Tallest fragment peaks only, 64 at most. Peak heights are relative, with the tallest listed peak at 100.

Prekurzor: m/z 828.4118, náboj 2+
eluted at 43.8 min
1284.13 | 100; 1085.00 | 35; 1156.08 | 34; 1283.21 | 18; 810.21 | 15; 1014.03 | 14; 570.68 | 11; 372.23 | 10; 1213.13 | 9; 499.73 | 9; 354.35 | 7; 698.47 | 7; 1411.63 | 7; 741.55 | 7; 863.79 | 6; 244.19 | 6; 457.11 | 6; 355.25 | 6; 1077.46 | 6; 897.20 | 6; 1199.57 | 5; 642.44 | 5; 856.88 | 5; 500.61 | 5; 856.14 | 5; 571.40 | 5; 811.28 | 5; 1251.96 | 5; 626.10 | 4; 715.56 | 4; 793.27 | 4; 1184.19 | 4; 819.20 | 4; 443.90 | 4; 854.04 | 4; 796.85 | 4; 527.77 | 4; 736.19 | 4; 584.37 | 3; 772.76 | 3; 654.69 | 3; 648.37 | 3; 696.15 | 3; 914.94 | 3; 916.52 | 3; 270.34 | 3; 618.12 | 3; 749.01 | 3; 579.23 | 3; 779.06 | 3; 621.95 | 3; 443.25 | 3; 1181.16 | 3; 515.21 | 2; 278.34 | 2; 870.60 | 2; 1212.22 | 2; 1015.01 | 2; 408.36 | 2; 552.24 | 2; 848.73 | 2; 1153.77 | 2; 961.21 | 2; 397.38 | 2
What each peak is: y2 244.19, y3 372.23, y4 443.25, y6 571.40, y7 642.44, y12 1199.57, b4 457.11, b8-H2O 897.20
Putative peptide: [Acetyl]-ADVEVETEVAAGAQPK (confidence 0.99)
Mods: acetylation on the N-terminus
Error: +2.4 ppm
Protein: Small ribosomal subunit protein uS19 (RPS15, P31674)
Residues whose order the peaks leave open: A1-E4, V5-V9, A11-G12, P15-K16

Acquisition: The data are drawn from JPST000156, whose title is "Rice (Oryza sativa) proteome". Sample species: Oryza sativa. Conditions of this sample: material: undifferentiated cultured cells; extract: tryptic digest; fraction: SCX flow-through. Protein cleavage by trypsin. Setup: LTQ Orbitrap, CID. Fragment m/z values are accurate only to about 0.5.